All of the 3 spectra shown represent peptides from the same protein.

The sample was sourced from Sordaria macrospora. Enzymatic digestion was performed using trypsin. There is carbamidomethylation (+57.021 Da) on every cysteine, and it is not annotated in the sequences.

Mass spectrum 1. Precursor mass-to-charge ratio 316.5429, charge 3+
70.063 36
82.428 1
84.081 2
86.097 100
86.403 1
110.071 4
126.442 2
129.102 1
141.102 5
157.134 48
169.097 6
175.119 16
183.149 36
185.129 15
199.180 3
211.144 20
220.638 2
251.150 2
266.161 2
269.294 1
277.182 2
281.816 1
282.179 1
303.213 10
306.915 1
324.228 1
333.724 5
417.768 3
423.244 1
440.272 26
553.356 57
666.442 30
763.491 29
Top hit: LAPLLHKR - 99%
Fragment annotation:
y1: 175.12
y2: 303.21
y3: 440.27
y3 2+: 220.64
y4: 553.36
y4 2+: 277.18
y5: 666.44
y5 2+: 333.72
y6: 763.49
y7 2+: 417.77
b2: 185.13
b3: 282.18
y3-NH3: 423.24
a2: 157.13
int. AP-CO: 141.10
int. AP: 169.10
int. PL-CO: 183.15
int. PL: 211.14
int. LH: 251.15
int. HK: 266.16
int. PLL: 324.23
imm. P: 70.06
imm. K-NH3: 84.08
imm. L/I: 86.10
imm. H: 110.07

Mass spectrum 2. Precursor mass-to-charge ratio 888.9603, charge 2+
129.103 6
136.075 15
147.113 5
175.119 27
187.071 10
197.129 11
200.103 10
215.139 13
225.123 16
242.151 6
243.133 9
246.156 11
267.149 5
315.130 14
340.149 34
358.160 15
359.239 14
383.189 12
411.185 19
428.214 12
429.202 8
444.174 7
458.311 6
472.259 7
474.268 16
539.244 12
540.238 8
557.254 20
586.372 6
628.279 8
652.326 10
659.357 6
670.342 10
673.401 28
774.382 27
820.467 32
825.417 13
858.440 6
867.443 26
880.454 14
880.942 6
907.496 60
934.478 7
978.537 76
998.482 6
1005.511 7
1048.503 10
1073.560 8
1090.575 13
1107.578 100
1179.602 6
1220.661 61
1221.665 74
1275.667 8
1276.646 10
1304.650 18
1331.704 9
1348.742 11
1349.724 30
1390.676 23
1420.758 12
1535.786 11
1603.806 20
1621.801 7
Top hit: ELDAQLEASFSQVLAR - 99%
Fragment annotation:
y1: 175.12
y2: 246.16
y3: 359.24
y4: 458.31
y5: 586.37
y6: 673.40
y7: 820.47
y8: 907.50
y9: 978.54
y10: 1107.58
y11: 1220.66
y12: 1348.74
b2: 243.13
b3: 358.16
b4: 429.20
b5: 557.25
b6: 670.34
y12-NH3: 1331.70
b2-H2O: 225.12
b3-H2O: 340.15
b4-H2O: 411.19
b5-H2O: 539.24
b5-NH3: 540.24
b6-H2O: 652.33
a2: 215.14
prec-NH3 2+: 880.45
int. DA: 187.07
int. AQ: 200.10
int. QL: 242.15
int. DAQ: 315.13
int. LDAQ: 428.21
y11 isotope: 1221.67

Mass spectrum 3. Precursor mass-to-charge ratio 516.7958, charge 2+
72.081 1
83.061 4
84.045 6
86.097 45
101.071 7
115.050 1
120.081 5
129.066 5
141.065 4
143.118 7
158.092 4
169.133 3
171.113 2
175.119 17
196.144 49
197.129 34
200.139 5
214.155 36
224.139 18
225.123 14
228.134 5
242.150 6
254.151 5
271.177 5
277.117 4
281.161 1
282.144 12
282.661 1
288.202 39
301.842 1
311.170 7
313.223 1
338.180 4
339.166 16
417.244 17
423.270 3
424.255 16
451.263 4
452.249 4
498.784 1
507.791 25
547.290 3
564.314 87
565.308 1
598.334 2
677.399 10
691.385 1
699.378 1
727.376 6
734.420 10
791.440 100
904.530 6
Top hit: QLGGIFELR - 99%
Fragment annotation:
y1: 175.12
y2: 288.20
y3: 417.24
y4: 564.31
y4 2+: 282.66
y5: 677.40
y6: 734.42
y7: 791.44
y8: 904.53
b2: 242.15
y1-NH3: 158.09
y4-NH3: 547.29
b2-H2O: 224.14
b2-NH3: 225.12
b3-H2O: 281.16
b3-NH3: 282.14
b4-H2O: 338.18
b4-NH3: 339.17
b5-H2O: 451.26
b5-NH3: 452.25
b6-H2O: 598.33
b7-H2O: 727.38
a1: 101.07
a2: 214.16
a3: 271.18
prec-H2O 2+: 507.79
int. GG: 115.05
int. LG-CO: 143.12
int. LG: 171.11
int. LGG: 228.13
int. FE: 277.12
imm. E-H2O: 84.05
imm. L/I: 86.10
imm. F: 120.08

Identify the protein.
NIPSNAP domain-containing protein (SMACR_09107, A0A8S8ZKG7).

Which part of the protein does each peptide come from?
ELDAQLEASFSQVLAR (102-117), LAPLLHKR (204-211), QLGGIFELR (229-237).

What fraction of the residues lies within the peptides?
10% (33 of 333 residues).